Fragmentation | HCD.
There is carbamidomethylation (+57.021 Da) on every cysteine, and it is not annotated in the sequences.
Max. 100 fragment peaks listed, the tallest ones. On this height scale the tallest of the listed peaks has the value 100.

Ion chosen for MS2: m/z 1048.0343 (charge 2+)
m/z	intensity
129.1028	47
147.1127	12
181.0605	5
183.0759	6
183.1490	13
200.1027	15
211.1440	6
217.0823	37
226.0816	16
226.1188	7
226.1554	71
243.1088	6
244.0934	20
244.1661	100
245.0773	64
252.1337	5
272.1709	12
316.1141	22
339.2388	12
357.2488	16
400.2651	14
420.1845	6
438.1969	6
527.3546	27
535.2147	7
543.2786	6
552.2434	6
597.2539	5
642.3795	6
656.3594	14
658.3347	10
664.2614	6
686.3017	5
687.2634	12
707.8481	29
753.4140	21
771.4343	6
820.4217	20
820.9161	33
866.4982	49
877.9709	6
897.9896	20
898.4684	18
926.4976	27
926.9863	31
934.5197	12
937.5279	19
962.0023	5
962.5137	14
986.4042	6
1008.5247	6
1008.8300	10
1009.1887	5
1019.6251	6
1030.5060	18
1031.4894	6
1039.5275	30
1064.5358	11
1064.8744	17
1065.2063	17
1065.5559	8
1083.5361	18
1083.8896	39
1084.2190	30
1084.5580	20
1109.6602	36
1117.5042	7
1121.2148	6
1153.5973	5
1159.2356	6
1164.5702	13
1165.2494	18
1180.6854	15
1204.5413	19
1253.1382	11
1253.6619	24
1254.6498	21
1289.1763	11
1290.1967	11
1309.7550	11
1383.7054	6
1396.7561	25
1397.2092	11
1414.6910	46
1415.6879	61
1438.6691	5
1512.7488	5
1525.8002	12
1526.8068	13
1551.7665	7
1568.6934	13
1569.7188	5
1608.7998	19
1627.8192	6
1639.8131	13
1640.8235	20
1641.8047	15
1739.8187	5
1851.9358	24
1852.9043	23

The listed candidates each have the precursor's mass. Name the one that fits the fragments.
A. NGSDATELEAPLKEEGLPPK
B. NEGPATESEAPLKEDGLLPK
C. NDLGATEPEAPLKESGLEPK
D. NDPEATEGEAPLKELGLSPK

Best fit: B
Compare the matched b and y ions: 3 for A, 17 for B, 2 for C and 2 for D.

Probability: 99%
Fragment annotation: 244.17 y2, 226.16 y2-18, 129.10 y1-18, 1109.66 y10, 1039.53 precursor-17^2, 527.35 y5, 926.50 y18^2, 1396.76 y13, 1851.94 y18, 753.41 y7-18, 244.09 b2, 897.99 y17^2, 226.08 b2-18, 357.25 y3, 1180.69 y11, 1526.81 y14 M+1, 1568.69 b15, 1525.80 y14, 147.11 y1, 339.24 y3-18, 1309.76 y12, 226.12 internal-GPA, 986.40 b10, 552.24 b6-18, 771.43 y7, 642.38 y6